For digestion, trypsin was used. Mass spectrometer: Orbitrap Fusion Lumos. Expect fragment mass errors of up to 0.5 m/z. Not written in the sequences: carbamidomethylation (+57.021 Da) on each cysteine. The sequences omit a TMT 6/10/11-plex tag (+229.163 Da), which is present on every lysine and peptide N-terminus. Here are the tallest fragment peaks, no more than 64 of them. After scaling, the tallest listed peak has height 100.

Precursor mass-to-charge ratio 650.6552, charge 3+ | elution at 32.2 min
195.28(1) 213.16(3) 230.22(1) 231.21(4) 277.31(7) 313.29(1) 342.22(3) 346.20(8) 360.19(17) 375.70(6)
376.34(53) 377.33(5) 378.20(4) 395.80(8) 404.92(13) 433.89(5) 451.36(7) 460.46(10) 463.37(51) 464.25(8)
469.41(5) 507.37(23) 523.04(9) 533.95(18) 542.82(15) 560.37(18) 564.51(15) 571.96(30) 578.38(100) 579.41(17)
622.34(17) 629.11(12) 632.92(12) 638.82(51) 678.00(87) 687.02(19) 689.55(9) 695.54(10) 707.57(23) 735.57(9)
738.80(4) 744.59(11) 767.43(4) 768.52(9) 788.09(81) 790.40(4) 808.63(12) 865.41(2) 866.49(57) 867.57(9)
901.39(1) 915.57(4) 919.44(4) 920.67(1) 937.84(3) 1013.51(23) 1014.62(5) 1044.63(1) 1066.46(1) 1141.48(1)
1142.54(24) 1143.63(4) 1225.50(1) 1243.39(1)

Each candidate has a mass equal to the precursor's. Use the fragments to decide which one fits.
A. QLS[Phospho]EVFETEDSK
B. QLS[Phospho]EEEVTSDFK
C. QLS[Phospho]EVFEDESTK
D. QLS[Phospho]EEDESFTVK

QLS[Phospho]EVFETEDSK, candidate A. b and y ions with a match: 14 for A, 6 for B, 11 for C and 2 for D.

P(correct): 0.99
Interpreted peaks: y3 578.38, b9-H2O++ 678.00, b11++ 788.09, b5 866.49, y1 376.34, y2 463.37, b7++ 571.96, b7 1142.54, b6++ 507.37, b6 1013.51, y4 707.57, b9++ 687.02, y7-H2O++ 533.95, y3-H2O 560.37, b8++ 622.34, y3 iso1 579.41, y7++ 542.82, y5++ 404.92, y5 808.63, b10++ 744.59, y6-H2O++ 460.46, b10-H3PO4++ 695.54, b7-H3PO4++ 523.04, b5 iso1 867.57, b5-H3PO4 768.52, b10-H2O++ 735.57, y2 iso1 464.25, y1 iso1 377.33, y6++ 469.41, b6 iso1 1014.62, b6-H3PO4 915.57, y5-H2O 790.40, b7 iso1 1143.63, b11-H3PO4++ 738.80, b4 767.43, y6-H2O 919.44, b7-H3PO4 1044.63